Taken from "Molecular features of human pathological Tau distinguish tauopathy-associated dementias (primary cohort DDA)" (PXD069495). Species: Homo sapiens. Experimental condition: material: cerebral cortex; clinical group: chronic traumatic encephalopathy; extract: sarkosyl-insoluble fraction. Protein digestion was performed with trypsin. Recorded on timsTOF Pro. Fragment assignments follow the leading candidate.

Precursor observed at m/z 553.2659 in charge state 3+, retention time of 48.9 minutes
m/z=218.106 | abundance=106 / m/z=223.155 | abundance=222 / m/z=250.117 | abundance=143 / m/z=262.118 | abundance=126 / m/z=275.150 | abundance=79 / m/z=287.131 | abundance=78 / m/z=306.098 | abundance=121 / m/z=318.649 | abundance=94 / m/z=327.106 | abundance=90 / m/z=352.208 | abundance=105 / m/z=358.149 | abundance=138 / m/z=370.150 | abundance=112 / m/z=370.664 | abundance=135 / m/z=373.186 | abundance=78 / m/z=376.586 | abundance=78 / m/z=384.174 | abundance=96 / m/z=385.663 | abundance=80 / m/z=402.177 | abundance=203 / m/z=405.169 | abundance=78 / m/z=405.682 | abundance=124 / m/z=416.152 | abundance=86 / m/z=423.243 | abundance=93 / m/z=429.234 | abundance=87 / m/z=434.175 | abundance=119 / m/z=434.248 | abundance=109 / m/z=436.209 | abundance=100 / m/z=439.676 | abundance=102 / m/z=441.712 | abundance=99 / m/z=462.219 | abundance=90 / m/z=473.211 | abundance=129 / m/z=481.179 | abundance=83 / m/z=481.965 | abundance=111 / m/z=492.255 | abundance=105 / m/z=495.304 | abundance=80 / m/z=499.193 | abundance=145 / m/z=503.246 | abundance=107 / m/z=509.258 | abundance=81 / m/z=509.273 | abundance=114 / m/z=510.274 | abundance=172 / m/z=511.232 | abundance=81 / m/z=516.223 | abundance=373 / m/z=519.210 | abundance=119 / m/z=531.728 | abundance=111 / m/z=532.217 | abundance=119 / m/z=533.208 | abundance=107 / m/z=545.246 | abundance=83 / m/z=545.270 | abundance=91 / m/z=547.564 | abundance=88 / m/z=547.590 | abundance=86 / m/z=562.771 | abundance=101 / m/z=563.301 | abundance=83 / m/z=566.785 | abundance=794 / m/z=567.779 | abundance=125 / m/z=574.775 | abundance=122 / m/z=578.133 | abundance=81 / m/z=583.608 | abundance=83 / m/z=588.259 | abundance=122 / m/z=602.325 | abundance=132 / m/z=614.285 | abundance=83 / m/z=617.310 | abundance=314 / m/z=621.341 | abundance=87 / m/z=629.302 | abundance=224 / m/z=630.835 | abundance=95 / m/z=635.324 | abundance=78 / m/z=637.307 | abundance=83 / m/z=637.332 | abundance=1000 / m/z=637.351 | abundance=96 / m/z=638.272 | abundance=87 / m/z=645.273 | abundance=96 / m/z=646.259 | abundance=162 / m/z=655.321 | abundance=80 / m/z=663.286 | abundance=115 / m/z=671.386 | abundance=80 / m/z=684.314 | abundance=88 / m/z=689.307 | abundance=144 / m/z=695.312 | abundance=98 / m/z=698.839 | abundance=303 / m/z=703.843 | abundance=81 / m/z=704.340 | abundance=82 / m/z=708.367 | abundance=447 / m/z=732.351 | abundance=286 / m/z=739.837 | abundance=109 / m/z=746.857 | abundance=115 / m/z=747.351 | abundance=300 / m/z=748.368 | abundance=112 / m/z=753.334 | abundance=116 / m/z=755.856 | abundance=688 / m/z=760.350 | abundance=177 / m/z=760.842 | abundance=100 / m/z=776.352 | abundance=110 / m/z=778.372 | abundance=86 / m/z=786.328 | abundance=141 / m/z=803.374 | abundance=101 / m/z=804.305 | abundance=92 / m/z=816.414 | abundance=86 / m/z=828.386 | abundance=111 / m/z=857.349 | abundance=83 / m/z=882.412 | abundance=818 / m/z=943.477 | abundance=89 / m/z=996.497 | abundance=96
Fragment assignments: 509.27 = y(5), 637.33 = y(7), 708.37 = y(8), 882.41 = y(9), 441.71 = y(9)++, 566.79 = y(11)++, 617.31 = y(12)++, 698.84 = y(13)++, 755.86 = y(14)++, 262.12 = b(2), 663.29 = b(5), 511.23 = b(8)++, 492.26 = y(5)-NH3, 746.86 = y(14)-H2O++, 747.35 = y(14)-NH3++, 645.27 = b(5)-H2O, 646.26 = b(5)-NH3, 547.59 = prec-NH3+++, 402.18 = YTH internal, 516.22 = NYTH internal
Candidate peptides:
1) FNYTHIC(+71.04)AGASAFGK [almost certain, 99%]
Modified residues: propionamide on C7 | Molecular formula: C75H108N20O21S | Bond coverage: 9 of 14 | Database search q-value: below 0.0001 | Source protein: Electron transfer flavoprotein subunit alpha, mitochondrial (ETFA, P13804) | Taxon: Homo sapiens | Specificity: one end was not made by the enzyme | Order not shown by the fragments: G9-A10, S11-K15